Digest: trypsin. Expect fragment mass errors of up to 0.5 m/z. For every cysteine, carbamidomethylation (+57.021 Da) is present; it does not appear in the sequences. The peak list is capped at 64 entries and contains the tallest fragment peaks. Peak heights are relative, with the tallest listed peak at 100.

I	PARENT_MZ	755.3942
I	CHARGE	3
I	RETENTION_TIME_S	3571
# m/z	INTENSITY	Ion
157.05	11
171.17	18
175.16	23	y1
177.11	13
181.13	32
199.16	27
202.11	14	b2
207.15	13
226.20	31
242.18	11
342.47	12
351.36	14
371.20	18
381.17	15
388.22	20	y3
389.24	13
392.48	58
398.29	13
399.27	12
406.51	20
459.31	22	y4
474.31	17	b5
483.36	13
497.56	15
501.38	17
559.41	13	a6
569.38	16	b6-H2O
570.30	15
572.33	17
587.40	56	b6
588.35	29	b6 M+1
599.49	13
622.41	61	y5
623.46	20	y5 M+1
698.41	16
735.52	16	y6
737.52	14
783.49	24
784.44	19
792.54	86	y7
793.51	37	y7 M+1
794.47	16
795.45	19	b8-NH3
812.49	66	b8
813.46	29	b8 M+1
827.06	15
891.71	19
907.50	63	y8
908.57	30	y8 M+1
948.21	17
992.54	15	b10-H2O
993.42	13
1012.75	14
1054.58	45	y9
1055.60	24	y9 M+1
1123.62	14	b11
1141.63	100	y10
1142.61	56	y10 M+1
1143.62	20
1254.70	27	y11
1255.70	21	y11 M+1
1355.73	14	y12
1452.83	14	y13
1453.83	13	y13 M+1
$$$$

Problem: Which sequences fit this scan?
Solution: NSSKGLPQPTISFDGIYANVR (confidence 99%)

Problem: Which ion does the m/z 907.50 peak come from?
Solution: m/z 907.50, ion y8, the last 8 residues (DGIYANVR), charge 1+.

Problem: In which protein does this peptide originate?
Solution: Ataxin-2 (Atxn2, O70305), residues 217 to 237.

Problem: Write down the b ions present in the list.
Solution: b2, b5, b6, b8 and b11.